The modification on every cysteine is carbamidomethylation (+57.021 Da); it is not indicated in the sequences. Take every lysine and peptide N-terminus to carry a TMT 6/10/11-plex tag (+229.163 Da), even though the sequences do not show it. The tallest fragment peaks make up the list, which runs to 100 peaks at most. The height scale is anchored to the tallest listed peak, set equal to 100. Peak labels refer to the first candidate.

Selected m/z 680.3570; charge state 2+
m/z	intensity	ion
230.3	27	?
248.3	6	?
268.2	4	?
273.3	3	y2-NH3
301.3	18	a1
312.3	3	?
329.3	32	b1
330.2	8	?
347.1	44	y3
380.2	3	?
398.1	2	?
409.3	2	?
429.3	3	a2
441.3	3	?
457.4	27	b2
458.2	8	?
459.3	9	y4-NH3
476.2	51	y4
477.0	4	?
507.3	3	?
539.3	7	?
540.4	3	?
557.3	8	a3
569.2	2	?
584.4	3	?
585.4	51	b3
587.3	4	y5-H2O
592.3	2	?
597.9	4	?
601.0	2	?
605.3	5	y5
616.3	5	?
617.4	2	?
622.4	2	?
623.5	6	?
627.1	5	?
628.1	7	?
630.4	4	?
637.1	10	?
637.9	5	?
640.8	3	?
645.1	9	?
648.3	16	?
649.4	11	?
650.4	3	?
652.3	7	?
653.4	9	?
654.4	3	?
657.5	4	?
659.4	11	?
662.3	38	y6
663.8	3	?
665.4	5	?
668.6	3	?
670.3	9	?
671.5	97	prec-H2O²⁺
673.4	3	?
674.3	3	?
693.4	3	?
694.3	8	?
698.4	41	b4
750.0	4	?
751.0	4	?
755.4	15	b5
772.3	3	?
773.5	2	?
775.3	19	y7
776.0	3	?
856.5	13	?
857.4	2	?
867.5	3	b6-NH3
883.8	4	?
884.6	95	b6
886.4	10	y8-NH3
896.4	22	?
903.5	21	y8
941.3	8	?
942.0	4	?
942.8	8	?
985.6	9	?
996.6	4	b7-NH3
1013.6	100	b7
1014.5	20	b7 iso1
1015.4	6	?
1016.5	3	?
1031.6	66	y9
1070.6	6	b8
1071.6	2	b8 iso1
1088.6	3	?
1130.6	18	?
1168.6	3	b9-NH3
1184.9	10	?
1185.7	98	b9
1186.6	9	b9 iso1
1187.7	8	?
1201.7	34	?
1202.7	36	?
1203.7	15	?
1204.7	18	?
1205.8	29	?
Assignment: VQQLGEEGDR
Estimated confidence: firm
Competing matches: -
Calculated monoisotopic mass: 1358.6993 Da
Error: +0.1 ppm
Matched intensity: 63%
Backbone bonds with an ion: 9 of 9
Source protein: Uncharacterized protein (PAPYR_11871, A0ABQ8U8E3)
Organism: Paratrimastix pyriformis
Measured neutral mass: 1358.699 Da

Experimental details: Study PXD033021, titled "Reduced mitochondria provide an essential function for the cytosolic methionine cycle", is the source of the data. Species: Paratrimastix pyriformis. Protein digestion was performed with trypsin. Peptides were fragmented with CID and the spectra were recorded on Orbitrap Fusion. Fragment masses are of low resolution, good to about 0.5 m/z.